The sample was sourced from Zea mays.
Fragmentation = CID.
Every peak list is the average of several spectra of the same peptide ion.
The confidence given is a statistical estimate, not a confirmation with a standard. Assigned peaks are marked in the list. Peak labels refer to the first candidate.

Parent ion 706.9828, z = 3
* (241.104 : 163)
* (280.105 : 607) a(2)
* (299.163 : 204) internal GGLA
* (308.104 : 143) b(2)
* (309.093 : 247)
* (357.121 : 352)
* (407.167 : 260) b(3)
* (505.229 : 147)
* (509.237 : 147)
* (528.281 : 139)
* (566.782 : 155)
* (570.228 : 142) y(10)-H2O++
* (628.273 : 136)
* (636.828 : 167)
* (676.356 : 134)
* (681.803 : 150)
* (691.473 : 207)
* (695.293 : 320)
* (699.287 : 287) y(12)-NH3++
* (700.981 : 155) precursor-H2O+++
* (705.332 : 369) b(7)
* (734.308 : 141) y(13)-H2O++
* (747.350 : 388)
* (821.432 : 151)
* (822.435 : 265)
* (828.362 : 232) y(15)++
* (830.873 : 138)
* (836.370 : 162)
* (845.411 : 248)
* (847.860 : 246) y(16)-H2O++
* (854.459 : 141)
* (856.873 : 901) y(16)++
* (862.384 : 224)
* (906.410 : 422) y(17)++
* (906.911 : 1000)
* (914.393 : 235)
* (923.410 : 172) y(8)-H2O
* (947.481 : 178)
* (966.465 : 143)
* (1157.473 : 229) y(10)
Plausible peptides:
* C[+57.0215]FVGGLAWATDDHSLHN[+0.9840]AF | probable, 90%
Matched intensity: 44%; Cleavages seen: 5 of 18; Order not fixed by the main ion series: C1-F2, G5-A7, W8-A9, T10-F19